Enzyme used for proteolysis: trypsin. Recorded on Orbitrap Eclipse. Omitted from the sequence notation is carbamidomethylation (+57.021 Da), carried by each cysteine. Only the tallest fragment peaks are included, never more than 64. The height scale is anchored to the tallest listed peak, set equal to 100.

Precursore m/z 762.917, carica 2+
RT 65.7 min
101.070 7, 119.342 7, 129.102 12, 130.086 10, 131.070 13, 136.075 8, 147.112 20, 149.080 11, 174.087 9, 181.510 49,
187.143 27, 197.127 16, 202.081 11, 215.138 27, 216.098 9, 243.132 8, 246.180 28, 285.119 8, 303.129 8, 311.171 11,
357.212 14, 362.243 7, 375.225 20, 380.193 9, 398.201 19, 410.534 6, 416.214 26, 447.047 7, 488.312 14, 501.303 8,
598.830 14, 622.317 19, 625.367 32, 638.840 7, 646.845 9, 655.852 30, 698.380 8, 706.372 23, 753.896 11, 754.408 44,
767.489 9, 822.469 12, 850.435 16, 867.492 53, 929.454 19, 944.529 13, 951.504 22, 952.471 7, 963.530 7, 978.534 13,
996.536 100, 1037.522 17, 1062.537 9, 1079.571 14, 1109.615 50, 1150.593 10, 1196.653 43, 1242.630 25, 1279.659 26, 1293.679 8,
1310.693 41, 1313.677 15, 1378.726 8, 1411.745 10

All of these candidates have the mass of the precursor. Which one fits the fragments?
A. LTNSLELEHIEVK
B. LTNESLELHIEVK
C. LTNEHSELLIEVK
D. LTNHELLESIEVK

The answer is A. How many b and y ions match? 21 for A, 17 for B, 15 for C and 15 for D.

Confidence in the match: almost certain, 99%
Fragment ions: y8 (996.536), y7 (867.492), y9 (1109.615), y6 (754.408), y10 (1196.653), y11 (1310.693), y5 (625.367), y11 2+ (655.852), y2 (246.180), a2 (187.143), b2 (215.138), b11 (1279.659), b4 (416.214), y12 2+ (706.372), y1 (147.112), y3 (375.225), b4-H2O (398.201), b9 (1037.522), b2-H2O (197.127), y4 (488.312), y3-H2O (357.212), y10 2+ (598.830), y8-H2O (978.534), y1-H2O (129.102), b3-H2O (311.171), int. NS (202.081), y12 (1411.745), b10 (1150.593), y1-NH3 (130.086), int. TN (216.098), int. NS-CO (174.087), int. LEH (380.193), y11-H2O 2+ (646.845), int. TNS (303.129), y11-NH3 (1293.679), int. TNS-H2O (285.119), b12 (1378.726), int. LE (243.132)